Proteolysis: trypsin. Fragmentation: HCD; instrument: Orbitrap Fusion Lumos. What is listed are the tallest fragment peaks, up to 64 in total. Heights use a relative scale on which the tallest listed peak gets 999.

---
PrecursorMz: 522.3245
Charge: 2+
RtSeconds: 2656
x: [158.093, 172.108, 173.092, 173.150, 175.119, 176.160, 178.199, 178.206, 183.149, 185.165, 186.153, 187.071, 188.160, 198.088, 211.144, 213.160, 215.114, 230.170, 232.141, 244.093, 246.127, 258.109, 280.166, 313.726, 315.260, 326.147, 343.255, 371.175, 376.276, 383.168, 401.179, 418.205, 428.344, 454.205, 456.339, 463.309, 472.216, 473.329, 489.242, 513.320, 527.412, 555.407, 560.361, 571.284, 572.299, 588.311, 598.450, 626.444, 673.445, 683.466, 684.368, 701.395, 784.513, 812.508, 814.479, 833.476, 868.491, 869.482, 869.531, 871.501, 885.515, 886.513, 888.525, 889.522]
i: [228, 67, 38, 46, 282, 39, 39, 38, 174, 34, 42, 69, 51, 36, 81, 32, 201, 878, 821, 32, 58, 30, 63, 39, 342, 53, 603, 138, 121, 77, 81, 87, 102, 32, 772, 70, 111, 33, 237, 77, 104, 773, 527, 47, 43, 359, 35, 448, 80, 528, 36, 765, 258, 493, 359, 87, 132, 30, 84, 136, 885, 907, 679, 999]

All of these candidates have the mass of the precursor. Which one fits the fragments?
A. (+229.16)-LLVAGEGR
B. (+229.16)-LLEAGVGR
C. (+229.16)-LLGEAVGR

Option A, (+229.16)-LLVAGEGR. Ion matches (b and y): 13 for A, 8 for B and 8 for C.

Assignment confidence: 0.99
What each peak is:
y1	175.119
y2	232.141
y4	418.205
y5	489.242
y6	588.311
y7	701.395
b1	343.255
b2	456.339
b3	555.407
b4	626.444
b5	683.466
b6	812.508
b7	869.531
y1-17	158.093
y2-17	215.114
y4-17	401.179
y5-17	472.216
y6-17	571.284
y7-17	684.368
a1	315.260
a2	428.344
a3	527.412
a4	598.450
a6	784.513
precursor-18^2	513.320
LV-28 internal	185.165
GE internal	187.071
LV internal	213.160
GEG internal	244.093
AGE internal	258.109
cleaved tag	230.170